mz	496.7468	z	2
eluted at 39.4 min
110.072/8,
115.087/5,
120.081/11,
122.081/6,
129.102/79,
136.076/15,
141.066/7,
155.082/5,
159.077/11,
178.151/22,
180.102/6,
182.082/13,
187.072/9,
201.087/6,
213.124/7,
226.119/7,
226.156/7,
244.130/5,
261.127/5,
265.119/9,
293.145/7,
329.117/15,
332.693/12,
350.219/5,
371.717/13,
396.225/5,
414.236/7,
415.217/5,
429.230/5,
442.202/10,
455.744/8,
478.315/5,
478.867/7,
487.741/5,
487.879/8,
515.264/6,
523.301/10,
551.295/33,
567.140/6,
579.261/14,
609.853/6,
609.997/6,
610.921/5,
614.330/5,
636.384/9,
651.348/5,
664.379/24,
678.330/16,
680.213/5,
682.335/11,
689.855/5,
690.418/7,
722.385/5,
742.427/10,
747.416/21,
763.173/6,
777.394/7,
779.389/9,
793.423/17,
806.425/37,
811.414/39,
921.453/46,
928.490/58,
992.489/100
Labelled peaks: [(992.489, "precursor"), (921.453, "y7"), (811.414, "b7"), (806.425, "y6"), (551.295, "b5"), (664.379, "b6"), (747.416, "b7-CH4SO"), (678.330, "y5"), (329.117, "y2"), (136.076, "Imm-Y"), (579.261, "y4"), (182.082, "y1"), (332.693, "b6 2+"), (159.077, "a2"), (523.301, "a5"), (742.427, "y6-CH4SO"), (442.202, "y3"), (265.119, "y2-CH4SO"), (636.384, "a6"), (187.072, "b2"), (110.072, "Imm-H"), (414.236, "b4"), (515.264, "y4-CH4SO"), (614.330, "y5-CH4SO"), (350.219, "internal VHL"), (487.741, "precursor-H2O 2+"), (478.315, "internal KVHL"), (396.225, "b4-H2O")]
Putative peptide: ADKVHLM[Oxidation]Y
Confidence in the match: very high, 99%
Modified residues: oxidation on M7
Formula: C44H69N11O13S
Mass error: -0.7 ppm
Matched intensity: 56%
Source protein: E3 ubiquitin/ISG15 ligase TRIM25 (TRIM25, Q14258)
Measured neutral mass: 991.479 Da

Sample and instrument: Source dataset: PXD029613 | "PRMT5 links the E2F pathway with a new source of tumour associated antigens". Species sampled: Homo sapiens. Sample details: strain: HCT116; material: colon cancer cells. The peptides were analyzed without enzymatic digestion. The mass spectrometer was Orbitrap Fusion Lumos.